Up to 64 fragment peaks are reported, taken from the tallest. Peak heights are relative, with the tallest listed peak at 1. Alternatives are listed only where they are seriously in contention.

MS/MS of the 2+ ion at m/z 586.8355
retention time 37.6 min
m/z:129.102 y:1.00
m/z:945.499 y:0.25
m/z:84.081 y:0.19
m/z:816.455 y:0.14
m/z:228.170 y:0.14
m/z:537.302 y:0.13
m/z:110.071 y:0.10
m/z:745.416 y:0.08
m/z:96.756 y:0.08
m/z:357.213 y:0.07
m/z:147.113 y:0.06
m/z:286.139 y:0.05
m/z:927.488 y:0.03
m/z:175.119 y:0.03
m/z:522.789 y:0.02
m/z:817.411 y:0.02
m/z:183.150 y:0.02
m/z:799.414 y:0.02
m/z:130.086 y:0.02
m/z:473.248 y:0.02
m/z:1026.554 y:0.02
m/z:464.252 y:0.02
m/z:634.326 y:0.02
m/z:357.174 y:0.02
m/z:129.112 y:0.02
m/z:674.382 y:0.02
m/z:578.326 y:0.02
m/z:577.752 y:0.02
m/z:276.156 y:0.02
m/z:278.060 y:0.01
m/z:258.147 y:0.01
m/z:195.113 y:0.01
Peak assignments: y1 +K 147.113, y2 +E 276.156, y5 +ERL 674.382, y6 +A 745.416, y7 +A 816.455, y8 +E 945.499, y8++ 473.248, y9++ +K 537.302, b2 +VK 228.170, b3 +E 357.213, b9 1026.554, y1-H2O 129.102, y1-NH3 130.086, y2-H2O 258.147, y8-H2O 927.488, y8-H2O++ 464.252, prec-NH3++ 578.326, K-NH3 immonium 84.081, R immonium 129.112
Peptide candidates:
  VKEAAERLEK	almost certain, 99%
Chemical formula: C50H89N15O17; Calculated mass: 1171.6561 Da; Protein: Peroxisomal 2,4-dienoyl-CoA reductase [(3E)-enoyl-CoA-producing] (TRIADDRAFT_31628, B3S9I0); Observed mass: 1171.656 Da; Order taken from the database: E6-L8

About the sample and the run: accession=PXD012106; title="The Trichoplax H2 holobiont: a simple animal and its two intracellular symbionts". Organism: Trichoplax sp. H2. Sample details: material: whole animals. Digestion: trypsin. The peptide ions were fragmented by HCD; the mass spectrometer was Q Exactive.